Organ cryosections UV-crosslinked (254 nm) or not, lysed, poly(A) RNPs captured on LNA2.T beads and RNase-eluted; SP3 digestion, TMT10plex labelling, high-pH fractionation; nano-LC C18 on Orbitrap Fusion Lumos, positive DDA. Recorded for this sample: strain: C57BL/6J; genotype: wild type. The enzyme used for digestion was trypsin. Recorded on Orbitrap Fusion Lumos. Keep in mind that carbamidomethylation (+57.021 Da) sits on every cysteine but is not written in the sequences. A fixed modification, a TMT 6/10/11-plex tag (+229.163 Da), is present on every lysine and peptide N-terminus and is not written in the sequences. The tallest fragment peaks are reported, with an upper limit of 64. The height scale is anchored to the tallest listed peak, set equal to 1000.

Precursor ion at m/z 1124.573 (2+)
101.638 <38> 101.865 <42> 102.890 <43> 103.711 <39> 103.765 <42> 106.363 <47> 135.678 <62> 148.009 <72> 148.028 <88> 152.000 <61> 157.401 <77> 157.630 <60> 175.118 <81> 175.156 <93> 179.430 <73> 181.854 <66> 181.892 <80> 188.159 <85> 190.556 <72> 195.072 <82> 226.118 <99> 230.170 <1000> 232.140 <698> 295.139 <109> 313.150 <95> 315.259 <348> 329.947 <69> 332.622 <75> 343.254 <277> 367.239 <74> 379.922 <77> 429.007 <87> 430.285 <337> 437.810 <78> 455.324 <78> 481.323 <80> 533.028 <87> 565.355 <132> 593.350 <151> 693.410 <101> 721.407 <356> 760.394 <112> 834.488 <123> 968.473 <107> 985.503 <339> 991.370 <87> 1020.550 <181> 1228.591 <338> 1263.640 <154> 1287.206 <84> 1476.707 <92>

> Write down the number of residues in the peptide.
The peptide is 19 residues long.

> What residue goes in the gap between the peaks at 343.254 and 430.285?
The match is serine (S): gap 87.031, residue mass 87.032.

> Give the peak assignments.
ion	m/z
y1	175.118
internal PQ	226.118
whole tag	230.170
y2	232.140
internal PQS-H2O	295.139
internal PQS	313.150
a1	315.259
b1	343.254
b2	430.285
a3	565.355
b3	593.350
a4	693.410
b4	721.407
y7	760.394
b5	834.488
y9-NH3	968.473
y9	985.503
b7	1020.550
y12	1228.591
b10	1263.640

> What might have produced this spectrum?
- ISYQLADGGEPQSVQVDGR, probability 0.99

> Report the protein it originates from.
Tenascin XB (Tnxb, A0A5F8MPH8), residues 3900 to 3918; the same sequence is also encoded elsewhere (other genes: 1).

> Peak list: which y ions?
y1, y2, y7, y9 and y12.

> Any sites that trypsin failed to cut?
Zero missed sites.

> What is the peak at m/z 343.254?
m/z: 343.254 | Ion: b1 | Description: the first residue (I), charge 1+